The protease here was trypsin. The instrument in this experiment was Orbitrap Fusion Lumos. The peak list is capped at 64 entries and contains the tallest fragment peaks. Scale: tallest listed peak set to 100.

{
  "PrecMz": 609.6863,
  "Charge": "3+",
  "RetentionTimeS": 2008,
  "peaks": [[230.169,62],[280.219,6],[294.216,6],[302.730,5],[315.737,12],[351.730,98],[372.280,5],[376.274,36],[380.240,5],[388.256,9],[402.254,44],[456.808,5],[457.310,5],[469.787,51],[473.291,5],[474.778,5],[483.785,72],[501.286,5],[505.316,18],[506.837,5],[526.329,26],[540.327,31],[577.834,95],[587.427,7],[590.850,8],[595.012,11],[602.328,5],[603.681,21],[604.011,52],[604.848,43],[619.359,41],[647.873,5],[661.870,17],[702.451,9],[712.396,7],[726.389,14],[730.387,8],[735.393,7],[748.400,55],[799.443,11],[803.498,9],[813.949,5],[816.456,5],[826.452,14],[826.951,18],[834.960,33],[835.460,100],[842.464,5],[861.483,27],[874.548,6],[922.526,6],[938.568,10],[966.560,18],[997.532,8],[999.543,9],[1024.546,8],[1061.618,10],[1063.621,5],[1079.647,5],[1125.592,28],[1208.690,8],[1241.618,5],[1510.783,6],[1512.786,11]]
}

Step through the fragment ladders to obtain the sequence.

For the precursor at m/z 609.6863 in charge state 3+, the neutral mass is 1826.037 Da.

Here is the y series, read from the C-terminus and starting from water plus a proton (19.018):
y1 376.274: +357.256 = K(+229.16)
y2 505.316: +129.042 = E
y3 619.359: +114.043 = N
y4 748.400: +129.041 = E
y5 861.483: +113.083 = L/I
y6 1024.546: +163.063 = Y
y7 1125.592: +101.046 = T
From the last y ion up to MH+: 701.45 = maybe D + K(+229.16), after taking off the terminal +229.16; order not shown

b ladder, starting at 1.007 for a proton, read from the N-terminus:
b1 587.427: +586.420 = K(+229.16) with the terminal +229.16
b2 702.451: +115.024 = D
b3 803.498: +101.047 = T
b4 966.560: +163.062 = Y
b5 1079.647: +113.087 = L/I
b6 1208.690: +129.043 = E
From the final b ion to the full peptide (MH+, water subtracted): 600.34 = a stretch that the mass alone does not identify

The peptide [TMT6plex]-K[TMT6plex]DTYIENEK[TMT6plex] is the match, with a theoretical mass of 1826.039 Da. The masses do not tell L from I, so that choice is not read from the ladders.

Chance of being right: 99%
Ions assigned: 351.730 (b2^2), 483.785 (b4^2), 230.169 (cleaved tag), 748.400 (y4), 604.011 (precursor-NH3^3), 402.254 (b3^2), 604.848 (b6^2), 619.359 (y3), 376.274 (y1), 540.327 (b5^2), 1125.592 (y7), 861.483 (y5), 603.681 (precursor-H2O^3), 966.560 (b4), 505.316 (y2), 661.870 (b7^2), 726.389 (b8^2), 938.568 (a4), 702.451 (b2), 803.498 (b3), 1024.546 (y6), 1208.690 (b6), 730.387 (y4-H2O), 587.427 (b1), 294.216 (b1^2), 602.328 (y3-NH3), 474.778 (b4-H2O^2), 1079.647 (b5)